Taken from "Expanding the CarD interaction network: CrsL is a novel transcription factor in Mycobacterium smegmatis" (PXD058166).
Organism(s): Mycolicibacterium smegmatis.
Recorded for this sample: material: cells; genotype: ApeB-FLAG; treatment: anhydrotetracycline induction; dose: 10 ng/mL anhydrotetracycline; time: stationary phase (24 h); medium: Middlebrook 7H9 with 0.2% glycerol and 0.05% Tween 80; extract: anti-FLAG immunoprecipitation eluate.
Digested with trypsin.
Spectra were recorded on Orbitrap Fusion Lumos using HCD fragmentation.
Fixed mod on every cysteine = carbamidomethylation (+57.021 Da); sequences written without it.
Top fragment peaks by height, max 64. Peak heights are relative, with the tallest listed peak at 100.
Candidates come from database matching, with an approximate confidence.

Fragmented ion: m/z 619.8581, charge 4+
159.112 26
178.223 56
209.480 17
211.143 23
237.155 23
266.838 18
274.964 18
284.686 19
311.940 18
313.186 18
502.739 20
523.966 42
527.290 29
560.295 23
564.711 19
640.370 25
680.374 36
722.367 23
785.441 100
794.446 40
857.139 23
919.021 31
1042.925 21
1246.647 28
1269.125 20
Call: LREQIPGLPLLLLTAKDSVEDR
Chance of being right: 0.90
Mods: none; Elemental formula: C110H190N30O34; Theoretical neutral mass: 2475.4061 Da; Precursor error: -1.1 ppm; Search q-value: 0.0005; Order not fixed by the main ion series: L1-Q4, P6-G7, P9-L10, L12-R22
Ions assigned:
ion	m/z
y14++	785.44
y14+++	523.97
b7	794.45
y12++	680.37
y17++	919.02
b4	527.29
y11	1246.65
b5	640.37
internal IP	211.14